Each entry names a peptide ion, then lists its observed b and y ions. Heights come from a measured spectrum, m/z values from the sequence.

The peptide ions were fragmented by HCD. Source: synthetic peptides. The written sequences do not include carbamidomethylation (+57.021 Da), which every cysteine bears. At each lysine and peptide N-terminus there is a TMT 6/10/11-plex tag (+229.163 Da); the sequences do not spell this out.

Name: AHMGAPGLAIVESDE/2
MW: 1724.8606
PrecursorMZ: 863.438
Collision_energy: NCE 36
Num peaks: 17
148.060 80 y1
263.087 60 y2
301.207 30 b1
350.119 50 y3
426.223 629 b7^2
438.266 100 b2
482.765 649 b8^2
518.284 999 b9^2
569.307 80 b3
574.826 60 b10^2
626.328 120 b4
697.365 529 b5
851.440 60 b7
964.524 80 b8
1035.561 170 b9
1148.645 60 b10
1247.713 10 b11

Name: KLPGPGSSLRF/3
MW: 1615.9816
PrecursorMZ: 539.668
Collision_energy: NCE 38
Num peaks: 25
166.086 130 y1
294.218 999 b1^2
322.187 40 y2
350.760 839 b2^2
382.208 100 y7^2
399.286 60 b3^2
410.719 10 y8^2
427.797 360 b4^2
435.271 30 y3
459.246 50 y9^2
476.323 30 b5^2
504.834 140 b6^2
522.303 40 y4
548.350 230 b7^2
587.428 250 b1
591.866 340 b8^2
609.336 30 y5
648.408 130 b9^2
666.357 100 y6
700.512 90 b2
763.410 130 y7
820.431 160 y8
854.586 20 b4
917.484 390 y9
1030.568 70 y10

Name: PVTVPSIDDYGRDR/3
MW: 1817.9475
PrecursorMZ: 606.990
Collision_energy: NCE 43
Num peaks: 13
175.119 909 y1
290.146 110 y2
327.223 30 b1
333.670 769 y5^2
391.183 260 y6^2
426.291 539 b2
503.268 40 y4
527.339 999 b3
597.281 120 y10^2
626.407 380 b4
666.332 100 y5
781.359 80 y6
810.492 80 b6

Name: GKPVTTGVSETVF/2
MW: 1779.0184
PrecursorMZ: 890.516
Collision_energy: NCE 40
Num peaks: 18
166.086 40 y1
265.155 40 y2
287.192 30 b1
521.837 220 b6^2
550.347 999 b7^2
599.882 529 b8^2
643.398 450 b9^2
644.450 240 b2
707.919 260 b10^2
741.502 20 b3
758.443 70 b11^2
840.571 70 b4
941.618 50 b5
1042.666 40 b6
1099.688 90 b7
1198.756 40 b8
1285.788 20 b9
1414.831 10 b10